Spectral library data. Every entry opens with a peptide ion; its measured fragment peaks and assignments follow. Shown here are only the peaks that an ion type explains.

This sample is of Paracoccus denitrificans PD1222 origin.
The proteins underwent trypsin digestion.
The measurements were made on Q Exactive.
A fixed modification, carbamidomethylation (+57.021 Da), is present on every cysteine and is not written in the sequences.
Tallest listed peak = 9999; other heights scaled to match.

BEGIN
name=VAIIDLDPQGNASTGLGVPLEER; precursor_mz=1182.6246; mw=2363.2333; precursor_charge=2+
Mass       height     assignment
--------------------------------
171.113    1078       b2
175.119    875        y1
199.181    325        internal II-CO
226.119    569        internal PQ
227.175    253        internal II
229.118    569        internal ID
284.197    3667       b3
304.162    1119       y2
342.203    908        internal IID
344.145    241        internal DLD
369.286    614        a4
397.183    389        internal PQGN
397.281    798        b4
413.240    825        internal AIID
433.204    615        y3
457.229    1235       internal IDLD
468.221    547        internal PQGNA
484.314    266        a5
494.298    423        b5-H2O
512.309    2190       b5
546.288    250        y4
626.312    280        y5-NH3
643.342    9999       y5
740.420    1065       b7
742.411    629        y6
799.431    2168       y7
812.918    1261       y16(2+)
912.521    429        y8
969.538    1081       y9
1070.587   861        y10
1157.616   1507       y11
1207.635   389        b12
1228.661   917        y12
1342.690   526        y13
1399.721   1302       y14
1527.782   291        y15
1607.812   518        y16-NH3
1624.833   8183       y16
1739.859   1999       y17
1852.945   428        y18
1967.978   904        y19
END
Confidence: 99%

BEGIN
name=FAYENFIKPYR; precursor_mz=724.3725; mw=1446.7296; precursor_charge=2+
Mass       height     assignment
--------------------------------
120.081    7714       imm(F)
136.076    9999       imm(Y)
175.119    2785       y1
191.118    4697       a2
207.113    878        internal AY-CO
219.113    5341       b2
234.123    449        internal NF-CO
235.108    820        internal AY
244.093    461        internal EN
262.119    726        internal NF
265.118    1344       internal YE-CO
293.113    2193       internal YE
338.183    395        y2
364.152    347        internal AYE
373.151    324        internal ENF-H2O
375.204    641        internal NFI
382.176    1493       b3
391.160    629        internal ENF
407.155    1070       internal YEN
417.226    304        y3-H2O
418.209    754        y3-NH3
435.235    8891       y3
469.266    1198       y7(2+)
511.221    509        b4
524.783    460        y8-H2O(2+)
533.789    923        y8(2+)
546.305    335        y4-NH3
554.226    645        internal YENF
563.331    5458       y4
608.235    422        b5-NH3
615.320    2654       y9(2+)
625.259    629        b5
650.839    1261       y10(2+)
676.414    4284       y5
715.865    505        precursor-NH3(2+)
755.307    363        b6-NH3
772.328    644        b6
823.481    2499       y6
920.498    941        y7-NH3
937.526    4929       y7
1048.557   385        y8-H2O
1049.542   952        y8-NH3
1066.568   3806       y8
1212.604   640        y9-NH3
1229.636   2430       y9
1300.663   369        y10
END
Confidence: 99%

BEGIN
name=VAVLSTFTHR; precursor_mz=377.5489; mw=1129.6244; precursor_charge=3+
Mass       height     assignment
--------------------------------
86.097     9999       imm(L/I)
110.072    710        imm(H)
112.087    273        imm(R-NH3)
120.081    2741       imm(F)
143.118    7079       a2
158.092    250        y1-NH3
171.113    4563       b2
173.129    612        internal LS-CO
175.119    2822       y1
183.114    203        internal LS-H2O
185.165    3110       internal VL-CO
201.124    2054       internal LS
213.159    914        internal VL
270.181    217        b3
284.196    240        internal AVL
312.178    787        y2
374.690    807        y6(2+)
413.226    1638       y3
431.233    500        y7(2+)
560.295    1466       y4
661.341    1626       y5
748.374    4140       y6
861.457    1708       y7
END
Confidence: 99%

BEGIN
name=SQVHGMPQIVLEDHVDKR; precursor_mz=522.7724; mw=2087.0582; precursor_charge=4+
Mass       height     assignment
--------------------------------
175.119    3459       y1
185.165    2929       internal IV-CO
195.088    514        internal HG
209.140    425        internal VH-CO
213.160    1642       internal IV
216.098    1066       b2
226.119    2212       internal PQ
237.135    916        internal VH
294.155    460        internal VHG
303.214    9999       y2
326.128    497        internal HGM
327.688    1522       y5(2+)
339.203    550        internal PQI
352.161    531        internal DHV
358.163    394        internal LED
369.174    544        b7(2+)
385.202    942        y6(2+)
418.243    993        y3
425.196    477        internal VHGM
433.201    622        b8(2+)
440.716    774        y7-H2O(2+)
449.722    1039       y7(2+)
452.224    602        b4
483.601    505        y12(3+)
506.265    4196       y8(2+)
509.247    1983       b5
517.313    1040       y4
555.799    3349       y9(2+)
612.339    1210       y10(2+)
640.288    5620       b6
654.369    2015       y5
667.857    903        y11-NH3(2+)
737.343    452        b7
769.394    1667       y6
837.408    442        a8
865.399    3120       b8
898.438    2054       y7
978.481    542        b9
1011.522   1597       y8
1110.592   518        y9
END
Confidence: 99%